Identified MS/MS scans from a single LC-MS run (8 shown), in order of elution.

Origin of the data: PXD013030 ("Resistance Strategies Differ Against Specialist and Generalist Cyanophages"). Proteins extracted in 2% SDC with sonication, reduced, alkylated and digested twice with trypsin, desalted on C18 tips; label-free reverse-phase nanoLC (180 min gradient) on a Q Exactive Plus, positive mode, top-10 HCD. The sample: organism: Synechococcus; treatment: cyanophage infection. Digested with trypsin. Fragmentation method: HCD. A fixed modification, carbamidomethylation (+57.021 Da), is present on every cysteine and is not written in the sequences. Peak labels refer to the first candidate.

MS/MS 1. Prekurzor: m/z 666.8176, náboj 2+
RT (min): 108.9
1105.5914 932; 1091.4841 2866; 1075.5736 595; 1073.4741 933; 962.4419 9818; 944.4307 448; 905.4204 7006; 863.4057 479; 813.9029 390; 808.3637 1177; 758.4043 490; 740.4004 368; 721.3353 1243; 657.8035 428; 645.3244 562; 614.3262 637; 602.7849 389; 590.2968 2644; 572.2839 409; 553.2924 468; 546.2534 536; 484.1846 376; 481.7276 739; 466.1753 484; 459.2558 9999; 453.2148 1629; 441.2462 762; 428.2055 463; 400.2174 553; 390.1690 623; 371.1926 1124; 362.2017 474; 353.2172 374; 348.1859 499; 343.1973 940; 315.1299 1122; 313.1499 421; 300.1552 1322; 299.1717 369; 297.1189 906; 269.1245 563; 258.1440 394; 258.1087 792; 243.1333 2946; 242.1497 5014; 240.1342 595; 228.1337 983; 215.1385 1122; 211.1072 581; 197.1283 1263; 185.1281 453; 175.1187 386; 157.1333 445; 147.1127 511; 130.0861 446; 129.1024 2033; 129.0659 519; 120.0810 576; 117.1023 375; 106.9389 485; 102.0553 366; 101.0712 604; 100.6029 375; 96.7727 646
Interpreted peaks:
ion	m/z
a2	101.0712
imm(E)	102.0553
b2	129.0659
y1-H2O	129.1024
y1-NH3	130.0861
y1	147.1127
internal-AL-CO	157.1333
internal-AL	185.1281
internal-LE-CO	215.1385
b3	242.1497
internal-LE	243.1333
internal-LEG	300.1552
internal-PGGT	313.1499
a4	343.1973
y4	362.2017
b4	371.1926
y5-H2O	441.2462
y9²⁺	453.2148
y5	459.2558
y10²⁺	481.7276
y6-H2O	572.2839
y6	590.2968
y12²⁺	602.7849
y7	721.3353
y8	808.3637
y9	905.4204
y10-H2O	944.4307
y10	962.4419
y11-H2O	1073.4741
y11	1091.4841
Ranked matches:
#1 GALEGPSMMPGGTK: 0.99
Mods: none; Bond coverage: 10 of 13; Neutral mass: 1331.621 Da

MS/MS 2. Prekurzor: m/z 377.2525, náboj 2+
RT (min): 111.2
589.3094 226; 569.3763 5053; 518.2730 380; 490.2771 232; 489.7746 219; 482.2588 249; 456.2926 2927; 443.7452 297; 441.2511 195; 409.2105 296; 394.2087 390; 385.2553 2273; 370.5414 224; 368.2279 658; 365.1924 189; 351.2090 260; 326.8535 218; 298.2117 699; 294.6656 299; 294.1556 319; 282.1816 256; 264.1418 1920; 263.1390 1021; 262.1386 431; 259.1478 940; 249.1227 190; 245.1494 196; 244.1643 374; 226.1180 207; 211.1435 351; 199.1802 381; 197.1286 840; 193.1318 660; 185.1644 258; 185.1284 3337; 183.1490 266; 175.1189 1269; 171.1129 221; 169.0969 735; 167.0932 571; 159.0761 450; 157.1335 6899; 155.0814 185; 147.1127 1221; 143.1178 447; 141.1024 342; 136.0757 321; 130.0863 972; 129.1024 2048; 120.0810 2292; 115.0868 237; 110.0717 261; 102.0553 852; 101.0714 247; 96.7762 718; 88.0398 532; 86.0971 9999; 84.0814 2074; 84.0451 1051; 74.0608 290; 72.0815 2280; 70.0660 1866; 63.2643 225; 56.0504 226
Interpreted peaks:
ion	m/z
imm(P)	70.0660
imm(L/I)	86.0971
internal-AP-CO	141.1024
a2	157.1335
internal-AP	169.0969
y1	175.1189
internal-PL-CO	183.1490
b2	185.1284
internal-PL	211.1435
internal-LAP	282.1816
b3	298.2117
y3-NH3	368.2279
y3	385.2553
y4	456.2926
y5	569.3763
Ranked matches:
#1 ALLAPLR: 0.85
#2 something unlisted: 0.15
Mods: none; Bond coverage: 4 of 6; Neutral mass: 752.490 Da

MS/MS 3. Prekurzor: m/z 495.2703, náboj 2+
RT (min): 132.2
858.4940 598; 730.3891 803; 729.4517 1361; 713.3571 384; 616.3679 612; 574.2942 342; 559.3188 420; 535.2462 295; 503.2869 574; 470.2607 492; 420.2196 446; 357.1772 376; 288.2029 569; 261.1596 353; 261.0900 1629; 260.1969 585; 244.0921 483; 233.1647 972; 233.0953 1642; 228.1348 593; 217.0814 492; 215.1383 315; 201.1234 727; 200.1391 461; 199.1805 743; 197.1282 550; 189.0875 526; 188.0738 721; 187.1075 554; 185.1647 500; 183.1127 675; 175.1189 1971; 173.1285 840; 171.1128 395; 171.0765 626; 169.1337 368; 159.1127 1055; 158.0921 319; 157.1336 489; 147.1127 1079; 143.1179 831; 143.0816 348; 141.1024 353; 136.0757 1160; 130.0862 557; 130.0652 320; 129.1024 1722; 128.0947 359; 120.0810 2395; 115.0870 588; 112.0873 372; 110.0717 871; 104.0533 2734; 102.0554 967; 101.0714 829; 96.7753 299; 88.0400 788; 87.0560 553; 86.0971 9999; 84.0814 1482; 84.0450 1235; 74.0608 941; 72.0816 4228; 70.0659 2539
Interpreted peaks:
ion	m/z
imm(E-H2O)	84.0450
imm(K-NH3)	84.0814
imm(L/I)	86.0971
imm(N)	87.0560
imm(E)	102.0554
imm(M)	104.0533
y1-H2O	129.1024
y1-NH3	130.0862
y1	147.1127
a2	233.0953
y2	260.1969
b2	261.0900
internal-INE	357.1772
internal-ELIN	470.2607
y4	503.2869
y5	616.3679
y6	729.4517
y7	858.4940
Ranked matches:
#1 MELINEIK: 0.99
Mods: none; Bond coverage: 6 of 7; Neutral mass: 988.526 Da

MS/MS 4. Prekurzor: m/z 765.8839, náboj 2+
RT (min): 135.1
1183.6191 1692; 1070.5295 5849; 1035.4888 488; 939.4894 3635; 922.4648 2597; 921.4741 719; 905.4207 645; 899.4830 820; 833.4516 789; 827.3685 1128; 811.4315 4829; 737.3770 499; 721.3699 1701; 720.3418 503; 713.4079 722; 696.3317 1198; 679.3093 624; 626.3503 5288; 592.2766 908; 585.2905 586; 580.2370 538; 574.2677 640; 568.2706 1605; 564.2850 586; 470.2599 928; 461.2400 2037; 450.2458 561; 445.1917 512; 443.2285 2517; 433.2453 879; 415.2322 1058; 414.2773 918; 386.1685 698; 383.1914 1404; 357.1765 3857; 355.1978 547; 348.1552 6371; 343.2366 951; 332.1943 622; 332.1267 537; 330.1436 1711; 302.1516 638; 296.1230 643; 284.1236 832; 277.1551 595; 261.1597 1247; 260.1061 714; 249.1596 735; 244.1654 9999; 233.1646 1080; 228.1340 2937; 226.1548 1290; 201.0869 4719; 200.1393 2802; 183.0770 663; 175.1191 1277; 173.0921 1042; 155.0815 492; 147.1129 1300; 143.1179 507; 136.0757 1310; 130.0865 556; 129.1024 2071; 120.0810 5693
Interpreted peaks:
ion	m/z
imm(F)	120.0810
y1-H2O	129.1024
y1-NH3	130.0865
y1	147.1129
a2	173.0921
b2-H2O	183.0770
b2	201.0869
y2-H2O	226.1548
internal-FL-CO	233.1646
y2	244.1654
internal-MQ	260.1061
internal-FL	261.1597
internal-PDA	284.1236
b3-H2O	330.1436
internal-AFL	332.1943
y3	343.2366
b3	348.1552
internal-PDAV	383.1914
a4	433.2453
b4-H2O	443.2285
b4	461.2400
a5	564.2850
b5-H2O	574.2677
b5	592.2766
y6	626.3503
b6	720.3418
y7-NH3	737.3770
y8	811.4315
b8	905.4207
y9-H2O	921.4741
y9-NH3	922.4648
y9	939.4894
y10	1070.5295
y11	1183.6191
Ranked matches:
#1 EAFLMQGQPDAVPK: 0.99
Mods: none; Bond coverage: 9 of 13; Neutral mass: 1529.753 Da

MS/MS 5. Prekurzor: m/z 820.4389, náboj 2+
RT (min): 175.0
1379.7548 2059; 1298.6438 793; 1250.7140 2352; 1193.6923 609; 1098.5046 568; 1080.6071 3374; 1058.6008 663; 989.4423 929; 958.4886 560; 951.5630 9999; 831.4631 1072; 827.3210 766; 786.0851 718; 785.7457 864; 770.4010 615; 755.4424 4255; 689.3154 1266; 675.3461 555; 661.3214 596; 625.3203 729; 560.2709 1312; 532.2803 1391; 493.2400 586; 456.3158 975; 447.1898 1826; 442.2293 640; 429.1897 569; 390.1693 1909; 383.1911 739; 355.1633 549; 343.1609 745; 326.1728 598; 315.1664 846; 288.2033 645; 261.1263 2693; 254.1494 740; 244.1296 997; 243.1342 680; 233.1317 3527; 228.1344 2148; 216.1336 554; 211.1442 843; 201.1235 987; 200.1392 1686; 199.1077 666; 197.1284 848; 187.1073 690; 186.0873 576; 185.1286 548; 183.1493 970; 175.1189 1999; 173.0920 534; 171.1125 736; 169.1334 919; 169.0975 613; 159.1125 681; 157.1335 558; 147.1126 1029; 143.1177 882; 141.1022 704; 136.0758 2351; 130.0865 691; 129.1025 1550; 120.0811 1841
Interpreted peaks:
ion	m/z
internal-GL-CO	143.1177
internal-GL	171.1125
y1	175.1189
internal-PL-CO	183.1493
b2-CH4SO	197.1284
internal-PL	211.1442
a2	233.1317
internal-IE	243.1342
b2	261.1263
y2	288.2033
b3-CH4SO	326.1728
b4-CH4SO	383.1911
b3	390.1693
b4	447.1898
a5	532.2803
b5	560.2709
b6-CH4SO	625.3203
a6	661.3214
b6	689.3154
y6	755.4424
y8	951.5630
y9	1080.6071
y10	1193.6923
y11	1250.7140
y12	1379.7548
Ranked matches:
#1 M(+15.99)IEGLEPVPLQELR: 0.99
Mods: oxidation on M1; Bond coverage: 8 of 13; Neutral mass: 1638.863 Da

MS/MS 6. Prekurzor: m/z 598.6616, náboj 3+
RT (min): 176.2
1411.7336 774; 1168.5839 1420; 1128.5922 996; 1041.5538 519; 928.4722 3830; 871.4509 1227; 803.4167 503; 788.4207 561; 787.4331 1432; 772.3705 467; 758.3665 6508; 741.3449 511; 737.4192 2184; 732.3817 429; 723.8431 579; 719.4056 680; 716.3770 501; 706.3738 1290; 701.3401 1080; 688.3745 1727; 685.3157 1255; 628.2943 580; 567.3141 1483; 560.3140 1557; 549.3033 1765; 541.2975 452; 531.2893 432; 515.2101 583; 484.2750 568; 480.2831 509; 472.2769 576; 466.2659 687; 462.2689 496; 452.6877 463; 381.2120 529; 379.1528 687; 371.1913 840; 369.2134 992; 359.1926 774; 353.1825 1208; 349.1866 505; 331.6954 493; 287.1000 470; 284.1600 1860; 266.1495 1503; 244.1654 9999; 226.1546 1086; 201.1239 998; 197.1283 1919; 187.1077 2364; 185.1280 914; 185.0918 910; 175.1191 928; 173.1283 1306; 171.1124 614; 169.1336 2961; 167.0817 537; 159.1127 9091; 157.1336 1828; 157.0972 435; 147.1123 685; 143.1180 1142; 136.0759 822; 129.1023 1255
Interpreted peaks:
ion	m/z
y1-H2O	129.1023
internal-LG-CO	143.1180
y1	147.1123
internal-PS-CO	157.0972
a2	159.1127
internal-PS-H2O	167.0817
internal-VP-CO	169.1336
internal-LG	171.1124
internal-SL-CO	173.1283
internal-PS	185.0918
b2	187.1077
internal-VP	197.1283
internal-SL	201.1239
y2-H2O	226.1546
y2	244.1654
b3-H2O	266.1495
b3	284.1600
internal-GND	287.1000
y3	359.1926
internal-PSVS	371.1913
internal-PVPS	381.2120
b5-H2O	462.2689
y4	472.2769
b5	480.2831
internal-PSVSL	484.2750
internal-PSVSLG	541.2975
b6-H2O	549.3033
b6	567.3141
y6	701.3401
y14²⁺	706.3738
y7-NH3	741.3449
y7	758.3665
y8	871.4509
y9	928.4722
y10	1041.5538
y11	1128.5922
y14	1411.7336
Ranked matches:
#1 SVPVPSVSLGLGNDLDPK: 0.99
Mods: none; Bond coverage: 15 of 17; Neutral mass: 1792.963 Da

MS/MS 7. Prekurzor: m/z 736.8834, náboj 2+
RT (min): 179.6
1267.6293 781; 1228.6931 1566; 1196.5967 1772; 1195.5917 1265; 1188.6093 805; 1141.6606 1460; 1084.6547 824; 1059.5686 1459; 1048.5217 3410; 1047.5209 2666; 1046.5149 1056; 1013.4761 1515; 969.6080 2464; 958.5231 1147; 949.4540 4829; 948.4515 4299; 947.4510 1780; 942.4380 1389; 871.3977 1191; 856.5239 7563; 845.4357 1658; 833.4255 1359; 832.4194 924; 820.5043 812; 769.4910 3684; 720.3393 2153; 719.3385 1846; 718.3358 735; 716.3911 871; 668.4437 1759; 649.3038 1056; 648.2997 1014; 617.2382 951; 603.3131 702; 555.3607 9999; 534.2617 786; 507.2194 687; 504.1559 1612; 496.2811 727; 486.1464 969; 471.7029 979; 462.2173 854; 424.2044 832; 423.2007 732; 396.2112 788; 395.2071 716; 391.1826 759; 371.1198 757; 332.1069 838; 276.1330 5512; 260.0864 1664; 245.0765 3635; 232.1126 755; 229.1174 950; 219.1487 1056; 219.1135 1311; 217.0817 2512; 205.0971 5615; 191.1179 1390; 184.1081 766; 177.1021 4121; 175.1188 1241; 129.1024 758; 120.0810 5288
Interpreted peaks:
ion	m/z
y1	175.1188
a2	217.0817
b2	245.0765
internal-SGD	260.0864
b3	332.1069
b4-H2O	371.1198
b5-H2O	486.1464
b5	504.1559
y5	555.3607
b6	617.2382
y6	668.4437
y7	769.4910
y8	856.5239
y9	969.6080
y11	1141.6606
y12	1228.6931
Ranked matches:
#1 DESGDLSTLPGLLR: 0.99
Mods: none; Bond coverage: 8 of 13; Neutral mass: 1471.752 Da

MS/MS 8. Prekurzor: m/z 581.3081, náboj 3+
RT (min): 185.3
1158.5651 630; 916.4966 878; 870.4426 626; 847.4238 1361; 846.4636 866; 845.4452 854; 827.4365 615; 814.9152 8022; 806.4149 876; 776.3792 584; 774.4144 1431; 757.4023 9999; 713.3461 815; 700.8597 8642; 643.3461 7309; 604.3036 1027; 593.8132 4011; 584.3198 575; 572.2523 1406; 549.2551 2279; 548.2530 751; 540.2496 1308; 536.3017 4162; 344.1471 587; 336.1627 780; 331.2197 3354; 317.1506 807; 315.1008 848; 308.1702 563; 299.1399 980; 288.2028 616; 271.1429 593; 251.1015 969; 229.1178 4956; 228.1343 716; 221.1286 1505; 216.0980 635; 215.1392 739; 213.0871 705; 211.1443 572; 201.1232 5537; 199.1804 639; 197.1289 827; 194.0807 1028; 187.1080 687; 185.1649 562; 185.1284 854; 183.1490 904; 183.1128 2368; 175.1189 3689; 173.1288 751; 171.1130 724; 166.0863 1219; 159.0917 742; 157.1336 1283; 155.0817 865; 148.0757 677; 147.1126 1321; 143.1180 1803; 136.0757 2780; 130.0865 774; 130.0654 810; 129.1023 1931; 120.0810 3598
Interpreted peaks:
ion	m/z
internal-AI-CO	157.1336
y1	175.1189
internal-AI	185.1284
a2	201.1232
b2	229.1178
y2	331.2197
internal-DLD	344.1471
y9²⁺	536.3017
y10²⁺	593.8132
y11²⁺	643.3461
y12²⁺	700.8597
y13²⁺	757.4023
y14²⁺	814.9152
y7-NH3	870.4426
Ranked matches:
#1 LDLDVDAIQAELDRR: 0.99
Mods: none; Bond coverage: 8 of 14; Neutral mass: 1740.902 Da